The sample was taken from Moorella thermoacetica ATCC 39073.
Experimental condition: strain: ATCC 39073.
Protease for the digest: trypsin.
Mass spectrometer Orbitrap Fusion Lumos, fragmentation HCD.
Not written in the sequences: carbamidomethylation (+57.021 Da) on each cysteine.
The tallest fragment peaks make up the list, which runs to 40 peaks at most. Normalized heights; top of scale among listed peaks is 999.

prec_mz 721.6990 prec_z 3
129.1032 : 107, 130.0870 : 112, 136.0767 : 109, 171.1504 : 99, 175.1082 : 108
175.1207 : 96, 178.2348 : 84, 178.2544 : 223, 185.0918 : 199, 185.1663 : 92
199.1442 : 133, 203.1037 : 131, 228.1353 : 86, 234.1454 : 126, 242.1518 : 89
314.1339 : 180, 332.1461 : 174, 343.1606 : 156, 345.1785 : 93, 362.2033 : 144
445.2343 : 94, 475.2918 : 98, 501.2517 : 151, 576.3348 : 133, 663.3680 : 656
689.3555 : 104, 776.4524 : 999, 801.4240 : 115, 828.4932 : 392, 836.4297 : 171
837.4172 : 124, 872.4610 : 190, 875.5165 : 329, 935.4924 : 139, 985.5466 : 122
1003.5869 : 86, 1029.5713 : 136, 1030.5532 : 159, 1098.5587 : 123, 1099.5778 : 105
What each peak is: y2 +SK (234.1454); y3 +Q (362.2033); y4 +L (475.2918); y5 +T (576.3348); y6 +S (663.3680); y7 +I (776.4524); y8 +V (875.5165); y9 +Q (1003.5869); b2 +TT (203.1037); b3 +E (332.1461); b4 +L (445.2343); y1-H2O (129.1032); y1-NH3 (130.0870); y3-NH3 (345.1785); b2-H2O (185.0918); b3-H2O (314.1339); a2 (175.1082); int. LN (228.1353); int. LQ (242.1518)
Potential peptides:
1) TTELNEEQTNQVISTLQSK, 0.99
Formula: C89H151N25O37
Monoisotopic mass: 2162.0703 Da
Stretches of unproven order: N5-N10, S18-K19